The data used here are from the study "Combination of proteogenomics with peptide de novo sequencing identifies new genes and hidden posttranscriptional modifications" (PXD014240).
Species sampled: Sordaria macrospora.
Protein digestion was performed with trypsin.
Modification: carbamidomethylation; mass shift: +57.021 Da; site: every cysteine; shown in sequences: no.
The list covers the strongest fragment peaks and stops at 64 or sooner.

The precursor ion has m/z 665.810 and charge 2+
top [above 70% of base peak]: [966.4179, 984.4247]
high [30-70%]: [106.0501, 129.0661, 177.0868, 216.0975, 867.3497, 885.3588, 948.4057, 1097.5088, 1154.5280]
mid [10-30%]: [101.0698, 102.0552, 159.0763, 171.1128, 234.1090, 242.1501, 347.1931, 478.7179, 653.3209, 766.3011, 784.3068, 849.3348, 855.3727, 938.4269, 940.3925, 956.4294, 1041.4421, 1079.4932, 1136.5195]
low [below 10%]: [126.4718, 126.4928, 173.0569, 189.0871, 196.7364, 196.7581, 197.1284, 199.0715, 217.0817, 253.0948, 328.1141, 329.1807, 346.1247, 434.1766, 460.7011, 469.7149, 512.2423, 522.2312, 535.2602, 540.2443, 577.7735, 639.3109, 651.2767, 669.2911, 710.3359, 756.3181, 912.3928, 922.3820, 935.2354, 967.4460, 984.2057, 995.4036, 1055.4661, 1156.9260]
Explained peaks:
106.0501	y1
177.0868	y2
234.1090	y3
347.1931	y4
217.0817	b2
346.1247	b3
669.2911	b6
784.3068	b7
885.3588	b8
984.4247	b9
1097.5088	b10
1154.5280	b11
577.7735	b11^2
159.0763	y2-H2O
216.0975	y3-H2O
329.1807	y4-H2O
199.0715	b2-H2O
328.1141	b3-H2O
651.2767	b6-H2O
766.3011	b7-H2O
867.3497	b8-H2O
434.1766	b8-H2O^2
966.4179	b9-H2O
1079.4932	b10-H2O
1136.5195	b11-H2O
102.0552	a1
189.0871	a2
756.3181	a7
956.4294	a9
101.0698	internal GA-CO
129.0661	internal GA
171.1128	internal LG
242.1501	internal LGA
253.0948	internal HD
Candidate: ESEVSHDTVLGAS, near certain, 99%
Formula: C54H87N15O24; Protein: AMP-activated protein kinase glycogen-binding domain-containing protein (SMACR_07073, A0A8S8ZLW7); Residues: 1096-1108; Observed mass: 1329.605 Da; Residues whose order the peaks leave open: E1-S2, V4-H6